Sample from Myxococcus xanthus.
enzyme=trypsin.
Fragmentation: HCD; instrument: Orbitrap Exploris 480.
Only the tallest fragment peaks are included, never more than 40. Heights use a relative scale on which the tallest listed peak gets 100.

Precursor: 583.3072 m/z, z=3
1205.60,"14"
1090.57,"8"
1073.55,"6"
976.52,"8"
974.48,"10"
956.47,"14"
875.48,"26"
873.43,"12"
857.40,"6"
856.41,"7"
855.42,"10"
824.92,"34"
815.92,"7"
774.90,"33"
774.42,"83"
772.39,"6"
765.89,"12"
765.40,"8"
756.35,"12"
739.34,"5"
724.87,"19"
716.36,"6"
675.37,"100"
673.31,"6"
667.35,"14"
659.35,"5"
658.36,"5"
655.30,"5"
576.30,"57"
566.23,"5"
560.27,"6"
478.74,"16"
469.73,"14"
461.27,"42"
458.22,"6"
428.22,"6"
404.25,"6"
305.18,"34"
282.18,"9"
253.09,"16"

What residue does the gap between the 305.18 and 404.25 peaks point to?
gap=99.07; residue=valine (V); residue mass=99.07

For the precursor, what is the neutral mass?
1746.900 Da, found by subtracting 1.00728 from the m/z and multiplying the difference by 3.

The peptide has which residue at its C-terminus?
K (lysine).

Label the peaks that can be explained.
{"305.18": "y3 +GTK", "404.25": "y4 +V", "461.27": "y5 +G", "576.30": "y6 +D", "675.37": "y7 +V", "875.48": "y9 +TV", "976.52": "y10 +T", "1090.57": "y11 +N", "1205.60": "y12 +D", "667.35": "y13 2+ +K", "724.87": "y14 2+ +D", "824.92": "y16 2+ +TV", "772.39": "b7", "873.43": "b8 +T", "974.48": "b9 +T", "1073.55": "b10 +V", "716.36": "y14-NH3 2+", "765.40": "y15-H2O 2+", "765.89": "y15-NH3 2+", "815.92": "y16-H2O 2+", "282.18": "b3-H2O", "855.42": "b8-H2O", "856.41": "b8-NH3", "428.22": "b8-H2O 2+", "956.47": "b9-H2O", "478.74": "b9-H2O 2+", "458.22": "VDKD internal"}

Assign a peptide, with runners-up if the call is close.
VTVDKDNTTVVDGVGTK [near certain]

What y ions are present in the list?
y3, y4, y5, y6, y7, y9, y10, y11, y12, y13, y14 and y16.